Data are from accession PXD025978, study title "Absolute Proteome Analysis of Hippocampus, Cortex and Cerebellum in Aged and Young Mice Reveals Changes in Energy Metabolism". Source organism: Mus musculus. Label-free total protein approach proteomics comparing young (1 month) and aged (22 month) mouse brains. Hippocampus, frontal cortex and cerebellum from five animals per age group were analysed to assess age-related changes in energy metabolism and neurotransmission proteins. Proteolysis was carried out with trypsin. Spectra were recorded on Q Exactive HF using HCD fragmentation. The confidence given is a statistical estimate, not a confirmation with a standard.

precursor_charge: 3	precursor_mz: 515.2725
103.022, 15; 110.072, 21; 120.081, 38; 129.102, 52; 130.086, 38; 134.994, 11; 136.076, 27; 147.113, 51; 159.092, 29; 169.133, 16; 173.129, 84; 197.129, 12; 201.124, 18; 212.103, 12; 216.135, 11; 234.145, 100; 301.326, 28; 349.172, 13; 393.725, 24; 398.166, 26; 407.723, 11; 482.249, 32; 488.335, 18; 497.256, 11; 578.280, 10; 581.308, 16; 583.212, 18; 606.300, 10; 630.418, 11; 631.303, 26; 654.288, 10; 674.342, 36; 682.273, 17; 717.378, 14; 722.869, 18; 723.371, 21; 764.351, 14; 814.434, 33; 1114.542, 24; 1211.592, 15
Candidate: VPWNRLFPNADSK, probability 99%
Elemental formula: C71H106N20O19 | Monoisotopic mass: 1542.7943 Da | Precursor error: +0.9 ppm | Explained intensity: 60% | Bond coverage: 8 of 12 | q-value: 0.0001 | Protein's organism: Mus musculus | Neutral mass: 1542.796 Da
Peak annotations:
- immonium F, 120.081
- y1-H2O, 129.102
- y1-NH3, 130.086
- y1, 147.113
- immonium W, 159.092
- a2, 169.133
- b2, 197.129
- PN internal, 212.103
- y2-H2O, 216.135
- y2, 234.145
- y3, 349.172
- PNAD internal, 398.166
- y12+++, 482.249
- b4, 497.256
- y10++, 581.308
- y6, 631.303
- y11++, 674.342
- y12++, 722.869
- y12++ 13C, 723.371
- PWNRLF internal, 814.434